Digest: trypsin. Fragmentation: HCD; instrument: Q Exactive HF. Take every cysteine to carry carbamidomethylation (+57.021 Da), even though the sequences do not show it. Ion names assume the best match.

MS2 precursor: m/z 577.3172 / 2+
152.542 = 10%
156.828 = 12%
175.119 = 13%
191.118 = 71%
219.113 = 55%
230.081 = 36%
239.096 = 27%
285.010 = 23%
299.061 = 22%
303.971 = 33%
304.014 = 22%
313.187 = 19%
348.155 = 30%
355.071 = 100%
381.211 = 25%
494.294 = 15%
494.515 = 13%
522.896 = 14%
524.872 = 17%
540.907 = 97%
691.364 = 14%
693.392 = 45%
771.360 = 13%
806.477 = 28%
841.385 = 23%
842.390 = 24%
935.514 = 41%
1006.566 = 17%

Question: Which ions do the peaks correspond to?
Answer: 381.211: y3, 494.294: y4, 693.392: y6, 806.477: y7, 935.514: y8, 1006.566: y9, 219.113: b2, 348.155: b3, 191.118: a2, 313.187: internal LAQ

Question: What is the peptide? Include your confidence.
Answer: FAELAQIYAK
Conf.: 99%

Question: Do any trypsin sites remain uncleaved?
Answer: None were missed.

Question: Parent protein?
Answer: Omega-amidase NIT2 (nit2, Q4VBV9), residues 158 to 167.